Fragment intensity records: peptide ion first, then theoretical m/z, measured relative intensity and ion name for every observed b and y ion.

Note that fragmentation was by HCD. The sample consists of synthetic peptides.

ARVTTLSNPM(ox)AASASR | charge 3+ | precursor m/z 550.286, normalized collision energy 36
843.468[100.0] [b8]
562.294[90.9] [y6]
403.695[69.9] [y8 2+]
491.257[35.0] [y5]
420.220[23.4] [y4]
709.330[22.7] [y7]
529.309[20.6] [b5]
642.393[18.3] [b6]
729.425[16.4] [b7]
806.383[13.9] [y8]
175.119[8.7] [y1]
333.188[3.6] [y3]
544.282[2.4] [b10 2+]
428.262[2.0] [b4]

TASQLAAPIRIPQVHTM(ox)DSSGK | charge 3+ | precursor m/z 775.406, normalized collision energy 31
912.475[100.0] [y17 2+]
841.438[57.9] [y15 2+]
876.957[50.4] [y16 2+]
969.017[42.9] [y18 2+]
173.092[29.6] [b2]
1076.563[14.4] [y20 2+]
378.198[13.0] [y4]
388.183[12.9] [b4]
501.267[11.4] [b5]
1033.047[10.7] [y19 2+]
878.367[9.6] [y8]
741.308[8.5] [y7]
147.113[6.9] [y1]
260.124[6.4] [b3]
1202.547[5.1] [y11]
736.370[4.0] [y13 2+]
493.225[3.9] [y5]
204.134[3.4] [y2]
572.304[3.4] [b6]
974.009[3.3] [b18 2+]
643.341[3.1] [b7]
640.261[2.9] [y6]
371.158[2.6] [y7 2+]

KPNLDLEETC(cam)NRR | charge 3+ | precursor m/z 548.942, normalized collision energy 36
758.862[100.0] [y12 2+]
539.259[41.2] [y8 2+]
710.336[33.9] [y11 2+]
175.119[16.3] [y1]
653.314[14.0] [y10 2+]
418.196[10.6] [y6 2+]
353.674[10.4] [y5 2+]
596.772[9.5] [y9 2+]
226.155[5.7] [b2]
681.393[5.5] [b6]
605.294[4.0] [y4]
482.717[3.4] [y7 2+]

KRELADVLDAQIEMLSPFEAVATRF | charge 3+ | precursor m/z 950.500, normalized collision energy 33
1037.542[100.0] [y9]
1124.573[74.3] [y10]
620.338[62.1] [b11 2+]
520.790[45.1] [b9 2+]
741.402[42.4] [b13 2+]
664.378[38.3] [y6]
713.394[34.9] [b6]
494.272[34.1] [y4]
1040.573[28.6] [b9]
676.880[27.3] [b12 2+]
556.309[24.1] [b10 2+]
793.420[22.8] [y7]
1237.658[19.7] [y11]
519.274[19.1] [y9 2+]
812.462[18.8] [b7]
1239.669[18.1] [b11]
593.341[17.8] [y5]
1126.567[16.1] [y20 2+]
925.547[14.6] [b8]
940.489[12.9] [y8]
1111.611[12.8] [b10]
423.235[12.5] [y3]
806.922[11.7] [b14 2+]
406.735[11.2] [b7 2+]
463.277[10.3] [b8 2+]
598.367[8.4] [b5]
357.201[7.8] [b6 2+]
322.187[7.6] [y2]
562.790[7.6] [y10 2+]
863.464[6.0] [b15 2+]
414.246[4.6] [b3]
527.330[4.3] [b4]
684.853[3.9] [y12 2+]
906.980[3.8] [b16 2+]
1368.698[3.5] [y12]
285.203[3.0] [b2]
955.506[2.1] [b17 2+]
1019.519[1.5] [y18 2+]
397.214[0.6] [y7 2+]

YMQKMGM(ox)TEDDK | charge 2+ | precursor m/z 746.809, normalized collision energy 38
262.140[100.0] [y2]
147.113[53.1] [y1]
811.314[40.2] [y7]
377.167[39.2] [y3]
942.354[38.2] [y8]
506.209[30.4] [y4]
295.111[26.5] [b2]
607.257[25.6] [y5]
1070.449[22.5] [y9]
423.170[12.3] [b3]
682.305[11.6] [b5]

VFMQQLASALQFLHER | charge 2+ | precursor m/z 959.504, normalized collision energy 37
1171.622[100.0] [y10]
247.144[64.9] [b2]
1100.585[64.2] [y9]
1284.706[56.2] [y11]
175.119[36.9] [y1]
942.516[34.4] [y7]
441.220[34.0] [y3]
1412.765[32.8] [y12]
1013.553[30.7] [y8]
554.305[21.7] [y4]
829.432[20.3] [y6]
701.373[20.3] [y5]
378.185[14.5] [b3]
304.162[11.4] [y2]
1540.823[9.8] [y13]
506.243[8.7] [b4]

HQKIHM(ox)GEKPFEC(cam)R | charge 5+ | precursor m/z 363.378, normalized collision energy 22
335.150[100.0] [y2]
322.685[87.3] [b5 2+]
450.564[37.0] [b11 3+]
464.192[34.4] [y3]
511.740[25.4] [y8 2+]
708.313[16.7] [y5]
390.507[12.2] [y9 3+]
175.119[11.9] [y1]
354.660[11.4] [y5 2+]
418.708[11.0] [y6 2+]
266.125[11.0] [b2]
489.235[10.0] [b8 2+]
473.888[9.1] [y11 3+]
507.304[9.0] [b4]
553.282[8.9] [b9 2+]
215.459[8.6] [b5 3+]
436.194[8.1] [y10 3+]
611.261[6.2] [y4]
326.492[6.1] [b8 3+]
585.258[5.0] [y9 2+]
493.578[4.3] [b12 3+]
394.220[4.2] [b3]
264.471[4.1] [b6 3+]
401.541[4.0] [b10 3+]
483.229[3.1] [y7 2+]
396.203[2.3] [b6 2+]
168.078[2.3] [y2 2+]
424.713[1.9] [b7 2+]
710.329[1.5] [y11 2+]
283.478[1.4] [b7 3+]
644.363[1.2] [b5]
197.614[1.2] [b3 2+]
254.156[1.1] [b4 2+]
232.600[1.0] [y3 2+]

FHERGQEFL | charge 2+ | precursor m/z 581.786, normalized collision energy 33
442.704[100.0] [b7 2+]
884.401[99.4] [b7]
878.437[67.3] [y7]
285.135[63.8] [b2]
508.251[41.7] [y8 2+]
755.358[32.7] [b6]
279.170[31.9] [y2]
132.102[31.5] [y1]
378.183[30.2] [b6 2+]
516.238[27.0] [b8 2+]
1015.496[19.3] [y8]
414.177[17.1] [b3]
1031.469[15.5] [b8]
749.394[11.7] [y6]

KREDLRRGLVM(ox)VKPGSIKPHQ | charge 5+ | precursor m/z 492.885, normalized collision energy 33
529.273[100.0] [b4]
147.076[43.4] [y1]
533.315[15.3] [b13 3+]
381.188[14.6] [y3]
432.240[9.9] [y8 2+]
284.135[6.9] [y2]
509.283[6.2] [y4]
457.594[5.8] [b11 3+]
863.473[3.4] [y8]
496.288[2.7] [y9 2+]
651.379[2.6] [b17 3+]
622.367[2.5] [y5]
766.421[2.4] [y7]
490.617[2.4] [b12 3+]
735.422[2.3] [b12 2+]
408.583[2.1] [b10 3+]
414.246[2.0] [b3]
709.399[1.9] [y6]
355.203[1.8] [y6 2+]
285.203[1.6] [b2]
477.783[1.4] [b7 2+]
799.470[1.3] [b13 2+]
685.888[1.2] [b11 2+]
668.874[1.2] [y12 2+]
612.370[1.1] [b10 2+]
545.822[1.0] [y10 2+]
311.687[0.8] [y5 2+]

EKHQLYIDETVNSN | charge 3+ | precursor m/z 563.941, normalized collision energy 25
629.309[100.0] [b10 2+]
133.061[89.6] [y1]
735.865[78.6] [b12 2+]
220.093[64.9] [y2]
678.843[63.8] [b11 2+]
779.381[48.7] [b13 2+]
514.264[28.7] [b8 2+]
578.785[18.1] [b9 2+]
334.136[14.8] [y3]
456.751[14.1] [b7 2+]
636.346[9.1] [b5]
799.410[7.0] [b6]
912.494[7.0] [b7]
400.208[6.4] [b6 2+]
1027.521[4.4] [b8]
523.262[3.9] [b4]
1257.611[3.7] [b10]
1156.563[3.4] [b9]
258.145[1.9] [b2]
1356.679[1.9] [b11]
395.204[1.8] [b3]

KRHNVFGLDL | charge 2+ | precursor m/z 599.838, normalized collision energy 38
839.464[100.0] [b7]
247.129[85.2] [y2]
132.102[84.0] [y1]
635.374[72.2] [b5]
536.305[56.8] [b4]
420.235[50.7] [b7 2+]
1067.574[48.8] [b9]
318.190[41.6] [b5 2+]
782.442[33.9] [b6]
422.262[23.0] [b3]
534.291[22.6] [b9 2+]
285.203[20.9] [b2]
391.725[19.4] [b6 2+]
476.777[19.4] [b8 2+]
952.548[14.9] [b8]

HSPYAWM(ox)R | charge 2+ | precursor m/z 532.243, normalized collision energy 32
225.098[100.0] [b2]
839.387[65.6] [y6]
926.419[17.2] [y7]
420.197[6.7] [y6 2+]
742.331[6.4] [b6]
742.334[6.4] [y5]
175.119[4.4] [y1]
579.271[4.4] [y4]
508.234[3.4] [y3]
463.713[2.1] [y7 2+]
371.669[1.1] [b6 2+]
371.671[1.1] [y5 2+]
322.151[0.9] [b3]
322.154[0.9] [y2]
556.251[0.8] [b5]
889.366[0.8] [b7]

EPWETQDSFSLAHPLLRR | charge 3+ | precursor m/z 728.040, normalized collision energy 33
820.947[100.0] [y14 2+]
648.880[51.6] [y11 2+]
885.468[40.4] [y15 2+]
706.394[33.6] [y12 2+]
770.423[32.5] [y13 2+]
978.508[27.8] [y16 2+]
175.119[23.2] [y1]
227.103[8.9] [b2]
605.364[7.0] [y10 2+]
327.724[4.4] [y5 2+]
531.830[4.1] [y9 2+]
396.254[3.9] [y6 2+]
654.441[3.9] [y5]
1209.721[3.3] [y10]
488.314[2.7] [y8 2+]

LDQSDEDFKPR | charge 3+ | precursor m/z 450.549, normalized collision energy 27
618.778[100.0] [y10 2+]
497.235[67.3] [y8 2+]
272.172[59.5] [y2]
561.265[42.6] [y9 2+]
229.118[34.9] [b2]
274.171[27.6] [y4 2+]
547.335[27.6] [y4]
993.464[20.8] [y8]
453.719[16.4] [y7 2+]
400.267[16.0] [y3]
396.206[14.1] [y6 2+]
662.362[13.1] [y5]
906.432[9.6] [y7]
791.405[8.3] [y6]
331.685[6.7] [y5 2+]
175.119[5.3] [y1]
357.177[4.0] [b3]
444.209[0.8] [b4]
803.305[0.7] [b7]
200.637[0.5] [y3 2+]
559.236[0.5] [b5]